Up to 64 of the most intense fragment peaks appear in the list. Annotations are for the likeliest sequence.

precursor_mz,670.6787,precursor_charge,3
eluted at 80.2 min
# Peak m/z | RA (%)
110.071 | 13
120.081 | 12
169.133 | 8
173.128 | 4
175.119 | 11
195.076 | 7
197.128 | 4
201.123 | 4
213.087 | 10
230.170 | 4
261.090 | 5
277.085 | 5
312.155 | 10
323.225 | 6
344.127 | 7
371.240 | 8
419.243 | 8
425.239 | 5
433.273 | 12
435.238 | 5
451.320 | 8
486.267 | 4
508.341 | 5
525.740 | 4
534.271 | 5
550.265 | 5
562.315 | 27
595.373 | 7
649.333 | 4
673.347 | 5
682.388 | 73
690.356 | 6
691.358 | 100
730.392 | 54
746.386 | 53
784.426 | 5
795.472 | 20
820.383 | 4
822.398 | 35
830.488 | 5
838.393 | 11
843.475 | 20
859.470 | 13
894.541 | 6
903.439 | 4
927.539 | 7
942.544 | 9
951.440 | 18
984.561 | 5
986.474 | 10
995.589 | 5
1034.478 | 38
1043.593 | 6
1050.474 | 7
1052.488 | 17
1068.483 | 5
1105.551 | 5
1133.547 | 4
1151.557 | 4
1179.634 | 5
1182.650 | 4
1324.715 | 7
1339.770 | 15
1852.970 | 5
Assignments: y1 +R 175.12; y3 +IM(ox) 435.24; y4 +D 550.27; y5 +V 649.33; y6 +P 746.39; y7 +I 859.47; b2 +(tmtpro)-GA 433.27; b3 +E 562.32; b4 +E 691.36; b5 +M 822.40; b6 +E 951.44; b7 +T 1052.49; b8 +V 1151.56; y3-CH4SO 371.24; y4-CH4SO 486.27; y6-CH4SO 682.39; y7-CH4SO 795.47; y8-CH4SO 894.54; y9-CH4SO 995.59; b4-H2O 673.35; b7-H2O 1034.48; b8-H2O 1133.55; internal PV-CO 169.13; internal TV-CO 173.13; internal PV 197.13; internal TV 201.12; internal EM 261.09; internal PVD 312.16; internal IPVD 425.24
What it could be: {"(tmtpro)-GAEEMETVIPVDIM(ox)R": 0.99}
Calculated monoisotopic mass: 2009.0134 Da
Precursor error: +0.4 ppm
Intensity explained: 63%
Bond coverage: 12 of 14
Source protein: Parkinson disease protein 7 homolog (Park7, O88767)
Protein positions: 13-27
Organism: Rattus norvegicus
Precursor neutral mass: 2009.014 Da
Residues whose order the peaks leave open: G1-A2, I13-M14

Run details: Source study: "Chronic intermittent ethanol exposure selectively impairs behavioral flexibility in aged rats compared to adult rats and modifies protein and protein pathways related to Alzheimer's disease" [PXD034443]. Species: Rattus norvegicus. Sample details: material: hippocampus; time: young adult (8 weeks old at start); tmt mix: ethanol gavage and water gavage rats; fraction: 17. The digest was prepared with trypsin. Spectra were acquired on Q Exactive HF.